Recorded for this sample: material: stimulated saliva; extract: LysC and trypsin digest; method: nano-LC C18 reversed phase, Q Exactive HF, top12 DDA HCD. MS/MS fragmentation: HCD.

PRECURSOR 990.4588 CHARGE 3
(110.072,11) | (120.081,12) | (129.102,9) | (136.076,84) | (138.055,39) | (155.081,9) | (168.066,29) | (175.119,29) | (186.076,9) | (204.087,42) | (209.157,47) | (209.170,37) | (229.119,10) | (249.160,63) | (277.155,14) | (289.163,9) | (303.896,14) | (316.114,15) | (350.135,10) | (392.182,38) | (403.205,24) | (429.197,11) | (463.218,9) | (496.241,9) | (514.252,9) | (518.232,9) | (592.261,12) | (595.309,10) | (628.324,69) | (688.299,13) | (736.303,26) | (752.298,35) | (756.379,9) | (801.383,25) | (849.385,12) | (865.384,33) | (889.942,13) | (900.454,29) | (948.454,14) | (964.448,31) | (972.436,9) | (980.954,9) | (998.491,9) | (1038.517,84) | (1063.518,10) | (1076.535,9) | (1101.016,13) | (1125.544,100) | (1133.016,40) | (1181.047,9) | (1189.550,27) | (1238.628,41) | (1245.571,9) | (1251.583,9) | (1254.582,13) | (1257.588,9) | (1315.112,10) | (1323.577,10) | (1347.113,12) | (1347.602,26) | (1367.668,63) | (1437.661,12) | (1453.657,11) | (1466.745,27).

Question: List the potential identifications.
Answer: LYDAELSQMQSHISDTSVVLSM[+15.9949]DNNR - 98%

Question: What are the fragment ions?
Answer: 175.12 -> y1 +R; 289.16 -> y2 +N; 403.21 -> y3 +N; 518.23 -> y4 +D; 752.30 -> y6 +SM[+15.9949]; 865.38 -> y7 +L; 964.45 -> y8 +V; 1063.52 -> y9 +V; 1453.66 -> y13; 1133.02 -> y20++; 1189.55 -> y21++ +L; 1347.11 -> y24++ +DAE; 277.16 -> b2 +LY; 392.18 -> b3 +D; 463.22 -> b4 +A; 592.26 -> b5 +E; 688.30 -> y6-CH4SO; 801.38 -> y7-CH4SO; 900.45 -> y8-CH4SO; 1181.05 -> y21-NH3++; 1245.57 -> y22-NH3++; 1315.11 -> y24-CH4SO++; 1101.02 -> b20-NH3++; 249.16 -> a2; 316.11 -> internal DAE; 350.14 -> internal YDA; 429.20 -> internal DAEL; 110.07 -> imm H; 136.08 -> imm Y